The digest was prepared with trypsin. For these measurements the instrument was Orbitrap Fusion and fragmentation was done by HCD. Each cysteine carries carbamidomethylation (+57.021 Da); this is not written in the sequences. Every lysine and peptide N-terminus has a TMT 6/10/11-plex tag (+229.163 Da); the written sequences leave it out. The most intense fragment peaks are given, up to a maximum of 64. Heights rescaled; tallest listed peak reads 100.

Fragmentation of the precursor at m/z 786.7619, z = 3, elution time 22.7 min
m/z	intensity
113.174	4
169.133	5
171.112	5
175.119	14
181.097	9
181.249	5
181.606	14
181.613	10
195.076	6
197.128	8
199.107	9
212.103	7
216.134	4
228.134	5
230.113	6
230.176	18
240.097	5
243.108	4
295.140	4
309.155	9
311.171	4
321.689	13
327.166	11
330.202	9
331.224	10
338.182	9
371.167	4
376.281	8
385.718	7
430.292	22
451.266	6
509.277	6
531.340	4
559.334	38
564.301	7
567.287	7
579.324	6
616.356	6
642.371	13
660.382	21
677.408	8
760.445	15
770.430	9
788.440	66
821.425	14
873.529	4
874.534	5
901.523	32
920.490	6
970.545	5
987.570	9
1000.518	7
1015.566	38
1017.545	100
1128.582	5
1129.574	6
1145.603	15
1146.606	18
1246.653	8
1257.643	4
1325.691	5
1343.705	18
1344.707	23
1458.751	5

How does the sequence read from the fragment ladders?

The precursor has m/z 786.7619 and charge 3+, which gives a neutral mass of 2357.264 Da.

y ions in order from the C-terminus, measured from water plus a proton (19.018):
y1 175.119: +156.101 = R
y2 338.182: +163.063 = Y
y3 451.266: +113.084 = L/I
y4 579.324: +128.058 = Q
y6 821.425: +242.101 = tentatively N + Q, order unknown
y7 920.490: +99.065 = V
y8 1017.545: +97.055 = P
y9 1145.603: +128.058 = Q
y10 1246.653: +101.050 = T
y11 1343.705: +97.052 = P
Last y -> MH+ (whole peptide): 1014.57 = an unresolved gap

The b-ion series, read from the N-terminus, with a start of 1.007 (one proton):
b2 430.292: +429.285 = tentatively L/I + S, or T + V, after taking off the terminal +229.16, order unknown
b3 559.334: +129.042 = E
b4 660.382: +101.048 = T
b5 788.440: +128.058 = Q
b6 901.523: +113.083 = L/I
b7 1015.566: +114.043 = N

Together the steps give [gap 429.285]ETQLNPTQPV[gap 242.101]QLYR, with each open stretch written as its mass. L stands for leucine or isoleucine, which have the same mass.

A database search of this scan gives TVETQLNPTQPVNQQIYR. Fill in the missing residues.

[TMT6plex]-TV accounts for the 429.285 gap (calc. 429.279).
NQ accounts for the 242.101 gap (calc. 242.102).
Its calculated mass is 2357.254 Da, and the precursor gives 2357.264.

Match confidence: 99%
What each peak is: 169.133 internal-PV-28, 171.112 internal-PT-28, 175.119 y1, 181.097 internal-PT-18, 197.128 internal-PV, 199.107 internal-PT, 212.103 internal-NP, 228.134 internal-LN, 230.113 internal-TQ, 243.108 internal-NQ, 309.155 internal-PTQ-18, 311.171 internal-PVN, 327.166 internal-PTQ, 338.182 y2, 371.167 internal-NQQ, 430.292 b2, 451.266 y3, 509.277 y8^2+, 531.340 a3, 559.334 b3, 567.287 internal-PVNQQ, 579.324 y4, 642.371 b4-18, 660.382 b4, 770.430 b5-18, 788.440 b5, 821.425 y6, 873.529 a6, 901.523 b6, 920.490 y7, 987.570 a7, 1000.518 y8-17, 1015.566 b7, 1017.545 y8, 1128.582 y9-17, 1145.603 y9, 1146.606 y9 isotope, 1246.653 y10, 1325.691 y11-18, 1343.705 y11, 1344.707 y11 isotope